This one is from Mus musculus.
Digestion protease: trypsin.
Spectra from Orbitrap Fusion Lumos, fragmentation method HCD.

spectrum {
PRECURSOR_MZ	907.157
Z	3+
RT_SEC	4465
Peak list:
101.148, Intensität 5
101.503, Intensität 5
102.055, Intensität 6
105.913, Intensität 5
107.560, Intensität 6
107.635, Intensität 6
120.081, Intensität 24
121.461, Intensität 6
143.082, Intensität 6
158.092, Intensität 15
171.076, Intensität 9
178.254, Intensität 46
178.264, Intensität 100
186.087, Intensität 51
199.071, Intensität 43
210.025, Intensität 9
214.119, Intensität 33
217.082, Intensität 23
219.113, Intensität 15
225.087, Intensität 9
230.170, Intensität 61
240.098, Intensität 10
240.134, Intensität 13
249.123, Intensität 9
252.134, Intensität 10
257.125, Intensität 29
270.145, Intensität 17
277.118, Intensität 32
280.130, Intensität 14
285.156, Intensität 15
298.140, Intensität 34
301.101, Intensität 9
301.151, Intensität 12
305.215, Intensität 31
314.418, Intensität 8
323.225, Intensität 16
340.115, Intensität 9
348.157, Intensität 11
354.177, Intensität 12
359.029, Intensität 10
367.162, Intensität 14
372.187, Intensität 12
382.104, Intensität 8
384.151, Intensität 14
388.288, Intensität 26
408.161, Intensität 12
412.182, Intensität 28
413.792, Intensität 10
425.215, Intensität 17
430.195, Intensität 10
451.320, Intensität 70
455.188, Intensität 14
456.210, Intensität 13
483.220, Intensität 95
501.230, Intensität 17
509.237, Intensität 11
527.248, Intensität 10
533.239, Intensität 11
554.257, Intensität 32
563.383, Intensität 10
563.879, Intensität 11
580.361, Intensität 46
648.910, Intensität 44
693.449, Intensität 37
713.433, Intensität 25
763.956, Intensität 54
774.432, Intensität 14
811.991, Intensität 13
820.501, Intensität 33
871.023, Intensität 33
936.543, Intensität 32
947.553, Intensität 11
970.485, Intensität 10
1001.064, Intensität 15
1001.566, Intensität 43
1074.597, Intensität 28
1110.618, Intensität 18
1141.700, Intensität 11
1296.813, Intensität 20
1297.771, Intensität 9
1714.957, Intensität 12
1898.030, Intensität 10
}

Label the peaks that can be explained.
451.320 y1 +K(tmtpro) | 580.361 y2 +E | 693.449 y3 +L | 563.383 y4(2+) +K(tmtpro) | 1296.813 y6 +GN | 648.910 y6(2+) | 713.433 y7(2+) +E | 763.956 y8(2+) +T | 820.501 y9(2+) +L | 871.023 y10(2+) +T | 936.543 y11(2+) +M | 1001.064 y12(2+) +E | 1074.597 y13(2+) +F | 217.082 b2 +ES | 430.195 b4 +VN | 501.230 b5 +A | 811.991 y9-NH3(2+) | 199.071 b2-H2O | 298.140 b3-H2O | 412.182 b4-H2O | 483.220 b5-H2O | 554.257 b6-H2O | 102.055 a1 | 143.082 int AA | 158.092 int NA-CO | 186.087 int NA | 214.119 int VN | 219.113 int AF | 249.123 int FE-CO | 257.125 int NAA | 277.118 int FE | 285.156 int VNA | 301.151 int SVN | 348.157 int AFE | 372.187 int SVNA | 408.161 int FEM | 120.081 imm. F | 305.215 tag ion

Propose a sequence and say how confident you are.
ESVNAAFEMTLTEGNK(tmtpro)LEK(tmtpro)
Estimated confidence: firm, 99%